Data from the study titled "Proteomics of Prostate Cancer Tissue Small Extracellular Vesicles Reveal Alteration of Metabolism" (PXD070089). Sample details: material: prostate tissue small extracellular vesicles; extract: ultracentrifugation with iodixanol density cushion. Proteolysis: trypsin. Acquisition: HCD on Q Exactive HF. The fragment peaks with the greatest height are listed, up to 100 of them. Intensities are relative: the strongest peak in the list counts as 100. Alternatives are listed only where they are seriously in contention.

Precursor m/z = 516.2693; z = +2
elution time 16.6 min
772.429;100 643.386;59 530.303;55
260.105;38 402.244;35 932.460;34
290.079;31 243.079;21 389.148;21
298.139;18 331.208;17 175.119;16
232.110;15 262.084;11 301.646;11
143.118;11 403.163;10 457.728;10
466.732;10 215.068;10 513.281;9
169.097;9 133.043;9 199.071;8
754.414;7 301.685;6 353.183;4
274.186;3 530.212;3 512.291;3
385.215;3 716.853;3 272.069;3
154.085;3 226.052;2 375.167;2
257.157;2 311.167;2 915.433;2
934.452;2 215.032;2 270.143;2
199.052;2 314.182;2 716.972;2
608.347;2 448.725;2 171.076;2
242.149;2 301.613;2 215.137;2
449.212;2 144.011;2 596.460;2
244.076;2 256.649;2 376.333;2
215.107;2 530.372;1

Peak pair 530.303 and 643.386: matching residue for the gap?
Observed difference: 113.083. Matching residue: leucine or isoleucine (L/I). Residue mass: 113.084.

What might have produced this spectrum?
VC(+57.02)EIQAGVR
Conf.: 99%

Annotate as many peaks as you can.
imm. C(cam) 133.043
y1 175.119
a2 232.110
internal IQ 242.149
y2-17 257.157
b2 260.105
internal C(+57.02)E-28 262.084
internal C(+57.02)E-18 272.069
y2 274.186
internal C(+57.02)E 290.079
y3-17 314.182
y3 331.208
y4-17 385.215
b3 389.148
y4 402.244
internal C(+57.02)EI 403.163
y8-18^2 457.728
y8^2 466.732
y5-17 513.281
y5 530.303
y6 643.386
y7-18 754.414
y7 772.429
y8-17 915.433
y8 932.460

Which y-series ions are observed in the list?
y1, y2, y3, y4, y5, y6, y7 and y8.

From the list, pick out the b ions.
b2 and b3.

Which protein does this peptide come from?
Mucin-2 (Fcgbp, E9Q9C6), residues 2396 to 2404 (shared; other genes: 1).